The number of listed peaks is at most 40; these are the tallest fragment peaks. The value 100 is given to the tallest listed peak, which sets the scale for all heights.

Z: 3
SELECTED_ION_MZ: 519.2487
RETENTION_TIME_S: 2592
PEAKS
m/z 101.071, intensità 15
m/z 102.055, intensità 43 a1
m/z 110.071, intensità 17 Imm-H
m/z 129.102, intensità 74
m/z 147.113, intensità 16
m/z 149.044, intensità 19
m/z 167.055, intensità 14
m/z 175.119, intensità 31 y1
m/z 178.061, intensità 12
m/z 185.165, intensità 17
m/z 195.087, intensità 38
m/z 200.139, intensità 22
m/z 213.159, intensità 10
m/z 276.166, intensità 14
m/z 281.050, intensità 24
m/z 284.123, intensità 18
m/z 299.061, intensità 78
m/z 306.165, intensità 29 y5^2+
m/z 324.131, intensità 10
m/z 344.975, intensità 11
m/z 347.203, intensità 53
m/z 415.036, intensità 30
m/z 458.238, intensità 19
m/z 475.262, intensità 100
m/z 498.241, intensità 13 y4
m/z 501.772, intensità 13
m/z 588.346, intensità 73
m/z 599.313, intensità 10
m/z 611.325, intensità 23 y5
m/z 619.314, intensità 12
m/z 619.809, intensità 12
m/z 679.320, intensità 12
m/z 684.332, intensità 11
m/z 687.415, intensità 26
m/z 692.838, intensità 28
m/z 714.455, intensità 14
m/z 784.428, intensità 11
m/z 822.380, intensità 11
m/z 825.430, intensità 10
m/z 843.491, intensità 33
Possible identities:
1. EDC(+57.02)RDVAVLHGER [90%]
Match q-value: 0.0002
Looks chimeric with: AKAEAQGKPADSTEVLQATR/4 at m/z 518.53, with b2 200.14, y2 276.17, y3 347.20, y4 475.26, y5 588.35, b6 599.31, y6 687.42, b8 784.43

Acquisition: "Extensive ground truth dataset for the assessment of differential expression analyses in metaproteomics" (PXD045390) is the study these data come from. Enzymatic digestion was performed using trypsin. Spectra from Orbitrap Exploris 480, fragmentation method HCD.